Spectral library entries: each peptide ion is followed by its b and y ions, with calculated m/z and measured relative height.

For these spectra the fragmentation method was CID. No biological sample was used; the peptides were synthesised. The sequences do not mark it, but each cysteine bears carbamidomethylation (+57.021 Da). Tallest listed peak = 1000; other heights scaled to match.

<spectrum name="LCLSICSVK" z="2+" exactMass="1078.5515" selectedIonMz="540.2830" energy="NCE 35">
<ions>
<pt mass="246.181" intensity="60" ion="y_2"/>
<pt mass="274.122" intensity="390" ion="b_2"/>
<pt mass="333.213" intensity="50" ion="y_3"/>
<pt mass="387.206" intensity="140" ion="b_3"/>
<pt mass="474.238" intensity="50" ion="b_4"/>
<pt mass="483.741" intensity="180" ion="y_8++"/>
<pt mass="493.244" intensity="130" ion="y_4"/>
<pt mass="587.322" intensity="20" ion="b_5"/>
<pt mass="606.328" intensity="100" ion="y_5"/>
<pt mass="693.360" intensity="520" ion="y_6"/>
<pt mass="747.353" intensity="40" ion="b_6"/>
<pt mass="806.444" intensity="1000" ion="y_7"/>
<pt mass="933.453" intensity="20" ion="b_8"/>
<pt mass="966.475" intensity="50" ion="y_8"/>
</ions>
</spectrum>

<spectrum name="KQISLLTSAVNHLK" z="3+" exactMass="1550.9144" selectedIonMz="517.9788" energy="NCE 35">
<ions>
<pt mass="199.132" intensity="57" ion="y_3++"/>
<pt mass="229.142" intensity="29" ion="b_4++"/>
<pt mass="257.161" intensity="29" ion="b_2"/>
<pt mass="260.197" intensity="143" ion="y_2"/>
<pt mass="305.687" intensity="114" ion="y_5++"/>
<pt mass="341.206" intensity="200" ion="y_6++"/>
<pt mass="342.226" intensity="114" ion="b_6++"/>
<pt mass="370.245" intensity="143" ion="b_3"/>
<pt mass="384.722" intensity="457" ion="y_7++"/>
<pt mass="392.750" intensity="200" ion="b_7++"/>
<pt mass="397.256" intensity="143" ion="y_3"/>
<pt mass="435.246" intensity="600" ion="y_8++"/>
<pt mass="436.266" intensity="114" ion="b_8++"/>
<pt mass="457.277" intensity="171" ion="b_4"/>
<pt mass="491.788" intensity="428" ion="y_9++"/>
<pt mass="511.299" intensity="371" ion="y_4"/>
<pt mass="548.330" intensity="143" ion="y_10++"/>
<pt mass="570.361" intensity="571" ion="b_5"/>
<pt mass="578.340" intensity="143" ion="b_11++"/>
<pt mass="591.846" intensity="228" ion="y_11++"/>
<pt mass="610.367" intensity="914" ion="y_5"/>
<pt mass="646.870" intensity="257" ion="b_12++"/>
<pt mass="648.388" intensity="371" ion="y_12++"/>
<pt mass="681.404" intensity="514" ion="y_6"/>
<pt mass="683.445" intensity="829" ion="b_6"/>
<pt mass="703.412" intensity="1000" ion="b_13++"/>
<pt mass="712.417" intensity="543" ion="y_13++"/>
<pt mass="768.436" intensity="657" ion="y_7"/>
<pt mass="784.493" intensity="143" ion="b_7"/>
<pt mass="869.484" intensity="343" ion="y_8"/>
<pt mass="871.525" intensity="114" ion="b_8"/>
<pt mass="942.562" intensity="86" ion="b_9"/>
<pt mass="982.568" intensity="29" ion="y_9"/>
</ions>
</spectrum>

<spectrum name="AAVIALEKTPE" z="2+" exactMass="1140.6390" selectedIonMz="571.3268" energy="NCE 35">
<ions>
<pt mass="242.150" intensity="30" ion="b_3"/>
<pt mass="245.113" intensity="550" ion="y_2"/>
<pt mass="346.161" intensity="50" ion="y_3"/>
<pt mass="355.234" intensity="40" ion="b_4"/>
<pt mass="426.271" intensity="90" ion="b_5"/>
<pt mass="449.274" intensity="20" ion="b_9++"/>
<pt mass="450.755" intensity="10" ion="y_8++"/>
<pt mass="474.256" intensity="80" ion="y_4"/>
<pt mass="497.800" intensity="120" ion="b_10++"/>
<pt mass="500.290" intensity="60" ion="y_9++"/>
<pt mass="535.808" intensity="60" ion="y_10++"/>
<pt mass="539.355" intensity="120" ion="b_6"/>
<pt mass="603.298" intensity="110" ion="y_5"/>
<pt mass="668.398" intensity="80" ion="b_7"/>
<pt mass="716.383" intensity="130" ion="y_6"/>
<pt mass="787.420" intensity="90" ion="y_7"/>
<pt mass="796.493" intensity="90" ion="b_8"/>
<pt mass="897.540" intensity="1000" ion="b_9"/>
<pt mass="900.504" intensity="50" ion="y_8"/>
<pt mass="994.593" intensity="20" ion="b_10"/>
</ions>
</spectrum>

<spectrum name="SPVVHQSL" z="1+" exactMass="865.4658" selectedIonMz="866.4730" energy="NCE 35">
<ions>
<pt mass="284.160" intensity="30" ion="b_3"/>
<pt mass="347.193" intensity="60" ion="y_3"/>
<pt mass="383.229" intensity="30" ion="b_4"/>
<pt mass="484.251" intensity="630" ion="y_4"/>
<pt mass="520.288" intensity="420" ion="b_5"/>
<pt mass="583.320" intensity="380" ion="y_5"/>
<pt mass="648.346" intensity="1000" ion="b_6"/>
<pt mass="682.388" intensity="110" ion="y_6"/>
<pt mass="735.378" intensity="850" ion="b_7"/>
<pt mass="779.441" intensity="30" ion="y_7"/>
</ions>
</spectrum>

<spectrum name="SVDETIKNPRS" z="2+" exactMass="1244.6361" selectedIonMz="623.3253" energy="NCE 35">
<ions>
<pt mass="187.108" intensity="20" ion="b_2"/>
<pt mass="262.151" intensity="10" ion="y_2"/>
<pt mass="301.174" intensity="10" ion="y_5++"/>
<pt mass="302.135" intensity="70" ion="b_3"/>
<pt mass="357.716" intensity="10" ion="y_6++"/>
<pt mass="359.204" intensity="330" ion="y_3"/>
<pt mass="408.240" intensity="80" ion="y_7++"/>
<pt mass="431.177" intensity="40" ion="b_4"/>
<pt mass="473.247" intensity="1000" ion="y_4"/>
<pt mass="530.275" intensity="610" ion="y_9++"/>
<pt mass="532.225" intensity="90" ion="b_5"/>
<pt mass="570.804" intensity="180" ion="b_10++"/>
<pt mass="579.809" intensity="240" ion="y_10++"/>
<pt mass="601.342" intensity="660" ion="y_5"/>
<pt mass="645.309" intensity="50" ion="b_6"/>
<pt mass="714.426" intensity="300" ion="y_6"/>
<pt mass="773.404" intensity="20" ion="b_7"/>
<pt mass="815.473" intensity="270" ion="y_7"/>
<pt mass="887.447" intensity="130" ion="b_8"/>
<pt mass="944.516" intensity="50" ion="y_8"/>
<pt mass="1059.543" intensity="170" ion="y_9"/>
</ions>
</spectrum>

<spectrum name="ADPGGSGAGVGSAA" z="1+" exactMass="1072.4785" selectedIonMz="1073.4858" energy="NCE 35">
<ions>
<pt mass="461.235" intensity="20" ion="y_6"/>
<pt mass="532.273" intensity="20" ion="y_7"/>
<pt mass="589.294" intensity="30" ion="y_8"/>
<pt mass="613.258" intensity="90" ion="b_8"/>
<pt mass="670.279" intensity="30" ion="b_9"/>
<pt mass="676.326" intensity="10" ion="y_9"/>
<pt mass="733.348" intensity="50" ion="y_10"/>
<pt mass="769.348" intensity="380" ion="b_10"/>
<pt mass="826.369" intensity="110" ion="b_11"/>
<pt mass="887.422" intensity="1000" ion="y_12"/>
<pt mass="913.401" intensity="210" ion="b_12"/>
<pt mass="984.438" intensity="500" ion="b_13"/>
</ions>
</spectrum>

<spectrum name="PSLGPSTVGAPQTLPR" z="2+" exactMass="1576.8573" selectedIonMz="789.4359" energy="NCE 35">
<ions>
<pt mass="272.172" intensity="80" ion="y_2"/>
<pt mass="298.176" intensity="10" ion="b_3"/>
<pt mass="355.198" intensity="40" ion="b_4"/>
<pt mass="385.256" intensity="40" ion="y_3"/>
<pt mass="420.240" intensity="10" ion="y_8++"/>
<pt mass="452.250" intensity="10" ion="b_5"/>
<pt mass="469.775" intensity="10" ion="y_9++"/>
<pt mass="486.303" intensity="50" ion="y_4"/>
<pt mass="539.282" intensity="30" ion="b_6"/>
<pt mass="612.341" intensity="90" ion="y_12++"/>
<pt mass="614.362" intensity="20" ion="y_5"/>
<pt mass="640.330" intensity="20" ion="b_7"/>
<pt mass="640.852" intensity="110" ion="y_13++"/>
<pt mass="697.394" intensity="70" ion="y_14++"/>
<pt mass="711.415" intensity="630" ion="y_6"/>
<pt mass="739.398" intensity="80" ion="b_8"/>
<pt mass="740.910" intensity="50" ion="y_15++"/>
<pt mass="782.452" intensity="130" ion="y_7"/>
<pt mass="839.473" intensity="1000" ion="y_8"/>
<pt mass="867.457" intensity="120" ion="b_10"/>
<pt mass="938.542" intensity="360" ion="y_9"/>
<pt mass="1039.589" intensity="200" ion="y_10"/>
<pt mass="1092.568" intensity="30" ion="b_12"/>
<pt mass="1126.621" intensity="60" ion="y_11"/>
<pt mass="1193.616" intensity="30" ion="b_13"/>
<pt mass="1223.674" intensity="420" ion="y_12"/>
<pt mass="1280.696" intensity="290" ion="y_13"/>
<pt mass="1306.700" intensity="90" ion="b_14"/>
<pt mass="1393.780" intensity="30" ion="y_14"/>
<pt mass="1403.753" intensity="10" ion="b_15"/>
</ions>
</spectrum>

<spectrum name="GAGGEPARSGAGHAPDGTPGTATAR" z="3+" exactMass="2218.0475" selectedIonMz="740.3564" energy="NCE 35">
<ions>
<pt mass="372.151" intensity="10" ion="b_5"/>
<pt mass="522.259" intensity="110" ion="y_11++"/>
<pt mass="540.241" intensity="50" ion="b_7"/>
<pt mass="553.260" intensity="370" ion="b_13++"/>
<pt mass="557.778" intensity="60" ion="y_12++"/>
<pt mass="576.310" intensity="40" ion="y_6"/>
<pt mass="588.779" intensity="1000" ion="b_14++"/>
<pt mass="626.307" intensity="30" ion="y_13++"/>
<pt mass="637.305" intensity="40" ion="b_15++"/>
<pt mass="654.818" intensity="20" ion="y_14++"/>
<pt mass="673.363" intensity="260" ion="y_7"/>
<pt mass="694.819" intensity="170" ion="b_16++"/>
<pt mass="696.342" intensity="50" ion="b_8"/>
<pt mass="718.847" intensity="30" ion="y_16++"/>
<pt mass="723.329" intensity="110" ion="b_17++"/>
<pt mass="774.410" intensity="90" ion="y_8"/>
<pt mass="831.432" intensity="160" ion="y_9"/>
<pt mass="840.396" intensity="10" ion="b_10"/>
<pt mass="911.433" intensity="20" ion="b_11"/>
<pt mass="924.459" intensity="150" ion="y_20++"/>
<pt mass="936.933" intensity="10" ion="b_22++"/>
<pt mass="946.459" intensity="40" ion="y_10"/>
<pt mass="968.454" intensity="60" ion="b_12"/>
<pt mass="1017.491" intensity="20" ion="y_22++"/>
<pt mass="1043.512" intensity="750" ion="y_11"/>
<pt mass="1105.513" intensity="70" ion="b_13"/>
<pt mass="1114.549" intensity="70" ion="y_12"/>
<pt mass="1176.550" intensity="130" ion="b_14"/>
</ions>
</spectrum>

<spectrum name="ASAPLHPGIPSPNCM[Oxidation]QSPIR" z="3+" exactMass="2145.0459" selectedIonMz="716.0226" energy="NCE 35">
<ions>
<pt mass="288.203" intensity="40" ion="y_2"/>
<pt mass="327.166" intensity="20" ion="b_4"/>
<pt mass="374.195" intensity="20" ion="y_6++"/>
<pt mass="385.256" intensity="120" ion="y_3"/>
<pt mass="440.250" intensity="50" ion="b_5"/>
<pt mass="454.210" intensity="80" ion="y_7++"/>
<pt mass="471.264" intensity="50" ion="b_10++"/>
<pt mass="472.288" intensity="120" ion="y_4"/>
<pt mass="511.231" intensity="30" ion="y_8++"/>
<pt mass="514.780" intensity="70" ion="b_11++"/>
<pt mass="559.758" intensity="840" ion="y_9++"/>
<pt mass="563.306" intensity="30" ion="b_12++"/>
<pt mass="577.309" intensity="240" ion="b_6"/>
<pt mass="600.346" intensity="110" ion="y_5"/>
<pt mass="603.274" intensity="30" ion="y_10++"/>
<pt mass="620.328" intensity="90" ion="b_13++"/>
<pt mass="651.800" intensity="1000" ion="y_11++"/>
<pt mass="674.362" intensity="90" ion="b_7"/>
<pt mass="700.343" intensity="120" ion="b_14++"/>
<pt mass="708.342" intensity="80" ion="y_12++"/>
<pt mass="731.383" intensity="30" ion="b_8"/>
<pt mass="747.382" intensity="70" ion="y_6"/>
<pt mass="773.861" intensity="70" ion="b_15++"/>
<pt mass="785.379" intensity="570" ion="y_14++"/>
<pt mass="837.890" intensity="90" ion="b_16++"/>
<pt mass="844.468" intensity="630" ion="b_9"/>
<pt mass="853.909" intensity="60" ion="y_15++"/>
<pt mass="881.406" intensity="120" ion="b_17++"/>
<pt mass="907.412" intensity="130" ion="y_7"/>
<pt mass="910.451" intensity="50" ion="y_16++"/>
<pt mass="929.932" intensity="30" ion="b_18++"/>
<pt mass="941.520" intensity="120" ion="b_10"/>
<pt mass="958.977" intensity="530" ion="y_17++"/>
<pt mass="986.474" intensity="130" ion="b_19++"/>
<pt mass="994.496" intensity="200" ion="y_18++"/>
<pt mass="1021.455" intensity="70" ion="y_8"/>
<pt mass="1028.552" intensity="410" ion="b_11"/>
<pt mass="1118.508" intensity="60" ion="y_9"/>
<pt mass="1125.605" intensity="20" ion="b_12"/>
<pt mass="1205.540" intensity="20" ion="y_10"/>
<pt mass="1239.648" intensity="20" ion="b_13"/>
<pt mass="1302.593" intensity="30" ion="y_11"/>
</ions>
</spectrum>